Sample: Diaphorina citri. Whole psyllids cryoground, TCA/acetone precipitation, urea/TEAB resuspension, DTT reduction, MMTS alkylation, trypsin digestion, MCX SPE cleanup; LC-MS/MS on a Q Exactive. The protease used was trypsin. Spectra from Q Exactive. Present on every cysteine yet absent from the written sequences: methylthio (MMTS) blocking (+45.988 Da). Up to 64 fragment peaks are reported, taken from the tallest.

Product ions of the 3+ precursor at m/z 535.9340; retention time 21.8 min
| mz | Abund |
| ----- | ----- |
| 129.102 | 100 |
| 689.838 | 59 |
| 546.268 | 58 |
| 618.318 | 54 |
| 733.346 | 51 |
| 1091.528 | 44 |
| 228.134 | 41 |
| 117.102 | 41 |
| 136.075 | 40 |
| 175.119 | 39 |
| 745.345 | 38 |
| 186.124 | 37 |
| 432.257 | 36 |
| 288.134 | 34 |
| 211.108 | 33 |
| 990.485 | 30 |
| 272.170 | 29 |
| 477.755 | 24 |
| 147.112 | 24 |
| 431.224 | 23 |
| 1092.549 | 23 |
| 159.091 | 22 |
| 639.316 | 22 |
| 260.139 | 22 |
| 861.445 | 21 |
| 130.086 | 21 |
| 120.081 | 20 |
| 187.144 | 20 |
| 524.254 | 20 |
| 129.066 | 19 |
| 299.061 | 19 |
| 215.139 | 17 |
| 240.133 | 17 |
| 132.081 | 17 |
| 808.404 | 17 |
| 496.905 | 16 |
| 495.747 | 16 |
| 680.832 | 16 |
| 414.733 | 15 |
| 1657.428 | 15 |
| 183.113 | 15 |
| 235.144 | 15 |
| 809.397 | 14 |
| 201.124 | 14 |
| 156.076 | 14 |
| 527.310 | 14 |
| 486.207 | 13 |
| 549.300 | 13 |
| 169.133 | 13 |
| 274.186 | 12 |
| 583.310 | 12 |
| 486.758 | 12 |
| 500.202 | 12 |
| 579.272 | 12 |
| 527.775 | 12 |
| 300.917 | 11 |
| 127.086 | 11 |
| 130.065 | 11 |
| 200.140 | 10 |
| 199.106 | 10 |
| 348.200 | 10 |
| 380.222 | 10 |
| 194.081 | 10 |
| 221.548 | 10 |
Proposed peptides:
  VQTWTEKDGEGSIR (prob. 99%)
Mods: none | Molecular formula: C68H108N20O25 | Mass error: +0.4 ppm | Intensity explained: 47% | Cleavages seen: 9 of 13 | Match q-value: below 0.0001 | Measured neutral mass: 1604.780 Da
Fragment ions: y_12²⁺ at 689.838, y_10²⁺ at 546.268, y_6 at 618.318, y_7 at 733.346, y_10 at 1091.528, b_2 at 228.134, y_1 at 175.119, b_6 at 745.345, y_4 at 432.257, internal TW at 288.134, b_2-NH3 at 211.108, y_9 at 990.485, y_8²⁺ at 431.224, Imm-W at 159.091, y_11²⁺ at 639.316, internal TW-CO at 260.139, y_8 at 861.445, y_9²⁺ at 495.747, y_12-H2O²⁺ at 680.832, internal SI-H2O at 183.113, internal SI at 201.124, a_2 at 200.140